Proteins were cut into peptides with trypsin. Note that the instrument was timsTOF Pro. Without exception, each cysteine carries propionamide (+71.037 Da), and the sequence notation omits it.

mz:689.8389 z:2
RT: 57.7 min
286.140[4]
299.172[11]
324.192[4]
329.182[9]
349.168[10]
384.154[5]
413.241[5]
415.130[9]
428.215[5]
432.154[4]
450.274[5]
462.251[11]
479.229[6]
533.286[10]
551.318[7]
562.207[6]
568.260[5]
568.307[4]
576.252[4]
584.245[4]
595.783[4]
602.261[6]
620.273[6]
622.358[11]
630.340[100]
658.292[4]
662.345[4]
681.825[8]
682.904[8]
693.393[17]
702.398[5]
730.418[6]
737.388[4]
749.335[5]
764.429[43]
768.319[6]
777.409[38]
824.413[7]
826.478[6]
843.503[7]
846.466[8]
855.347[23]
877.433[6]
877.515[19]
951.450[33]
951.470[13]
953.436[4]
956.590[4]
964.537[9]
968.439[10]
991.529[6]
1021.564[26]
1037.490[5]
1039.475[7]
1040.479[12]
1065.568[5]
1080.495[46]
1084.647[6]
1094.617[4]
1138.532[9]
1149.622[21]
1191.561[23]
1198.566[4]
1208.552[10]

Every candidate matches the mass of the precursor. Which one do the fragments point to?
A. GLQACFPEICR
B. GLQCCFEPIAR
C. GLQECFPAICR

C, GLQECFPAICR.

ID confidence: 0.99
Annotated peaks:
630.340,y5
1080.495,y8
777.409,y6
951.450,y7
462.251,y3
299.172,b3
349.168,y2
1208.552,y9
533.286,y4
602.261,b5
428.215,b4
749.335,b6
584.245,b5-H2O
595.783,y9-H2O++
432.154,internal-QEC